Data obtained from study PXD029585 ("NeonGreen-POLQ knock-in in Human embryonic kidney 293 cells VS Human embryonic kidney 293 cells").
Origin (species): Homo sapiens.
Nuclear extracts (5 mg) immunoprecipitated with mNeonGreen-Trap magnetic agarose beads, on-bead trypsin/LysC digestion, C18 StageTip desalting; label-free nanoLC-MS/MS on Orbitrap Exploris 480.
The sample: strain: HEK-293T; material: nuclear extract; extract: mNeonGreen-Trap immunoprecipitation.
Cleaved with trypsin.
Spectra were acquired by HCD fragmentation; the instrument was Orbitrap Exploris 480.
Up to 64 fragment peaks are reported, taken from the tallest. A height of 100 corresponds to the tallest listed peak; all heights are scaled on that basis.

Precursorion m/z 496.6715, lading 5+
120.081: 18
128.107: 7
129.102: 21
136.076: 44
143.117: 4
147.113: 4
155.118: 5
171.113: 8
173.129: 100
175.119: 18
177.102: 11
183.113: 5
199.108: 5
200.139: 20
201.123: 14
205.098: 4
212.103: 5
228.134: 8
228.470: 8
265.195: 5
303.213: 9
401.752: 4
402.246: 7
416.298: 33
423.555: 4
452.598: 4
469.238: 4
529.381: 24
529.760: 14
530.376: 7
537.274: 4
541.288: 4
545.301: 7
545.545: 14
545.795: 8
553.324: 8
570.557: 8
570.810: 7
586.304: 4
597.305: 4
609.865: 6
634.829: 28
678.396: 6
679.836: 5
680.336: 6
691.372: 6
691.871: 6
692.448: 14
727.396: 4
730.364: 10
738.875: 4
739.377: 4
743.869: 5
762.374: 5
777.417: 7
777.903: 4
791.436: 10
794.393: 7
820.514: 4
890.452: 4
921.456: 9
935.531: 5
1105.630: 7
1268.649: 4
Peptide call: SITPNEKQPEHLGLDQYIIKR (prob. 0.99)
Chemical formula: C110H179N31O34; Mass error: -0.8 ppm; Matched intensity: 56%; Bond coverage: 12 of 20; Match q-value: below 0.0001; Taxon: Homo sapiens; Precursor neutral mass: 2478.321 Da
Marked peaks: 136.076 (Y immonium) | 143.117 (int(LG-CO)) | 171.113 (int(LG)) | 173.129 (a2) | 175.119 (y1) | 183.113 (b2-H2O) | 199.108 (int(TP)) | 200.139 (y3-NH3++) | 201.123 (b2) | 212.103 (int(PN)) | 265.195 (y4++) | 303.213 (y2) | 402.246 (y6-NH3++) | 416.298 (y3) | 452.598 (y11+++) | 469.238 (int(PNEK)) | 529.381 (y4) | 553.324 (y9++) | 609.865 (y10++) | 678.396 (y11++) | 692.448 (y5) | 791.436 (y13++) | 820.514 (y6) | 935.531 (y7) | 1105.630 (y9)